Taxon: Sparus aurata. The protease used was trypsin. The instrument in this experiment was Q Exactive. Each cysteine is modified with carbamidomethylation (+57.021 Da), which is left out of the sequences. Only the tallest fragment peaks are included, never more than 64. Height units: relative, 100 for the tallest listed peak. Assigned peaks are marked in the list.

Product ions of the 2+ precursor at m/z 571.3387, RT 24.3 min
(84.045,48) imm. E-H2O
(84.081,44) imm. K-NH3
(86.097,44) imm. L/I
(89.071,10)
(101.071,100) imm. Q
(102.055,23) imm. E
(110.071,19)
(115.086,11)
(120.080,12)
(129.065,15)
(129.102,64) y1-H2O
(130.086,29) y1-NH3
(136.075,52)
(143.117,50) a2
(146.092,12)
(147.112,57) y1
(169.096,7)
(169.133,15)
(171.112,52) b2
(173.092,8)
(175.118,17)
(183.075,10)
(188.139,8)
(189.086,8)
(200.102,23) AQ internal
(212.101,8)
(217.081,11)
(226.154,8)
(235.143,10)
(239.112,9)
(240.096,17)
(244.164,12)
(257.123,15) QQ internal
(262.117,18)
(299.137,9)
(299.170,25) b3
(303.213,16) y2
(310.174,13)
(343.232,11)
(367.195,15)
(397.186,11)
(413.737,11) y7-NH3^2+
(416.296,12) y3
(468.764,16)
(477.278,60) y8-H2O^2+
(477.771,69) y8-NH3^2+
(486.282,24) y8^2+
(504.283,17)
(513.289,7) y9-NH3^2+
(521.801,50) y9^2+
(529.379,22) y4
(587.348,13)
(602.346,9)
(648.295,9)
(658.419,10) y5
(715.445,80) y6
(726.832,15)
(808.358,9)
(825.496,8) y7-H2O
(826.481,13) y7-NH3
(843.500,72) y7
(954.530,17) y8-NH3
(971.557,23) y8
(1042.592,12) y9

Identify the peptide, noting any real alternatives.
VAQQGELLRK [confident]

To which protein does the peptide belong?
Bifunctional glutamate/proline--tRNA ligase (EPRS1, A0A671YUF6), residues 836 to 845.

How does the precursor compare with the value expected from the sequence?
The calculated m/z equals 571.3380; accordingly, the error equals +1.2 ppm.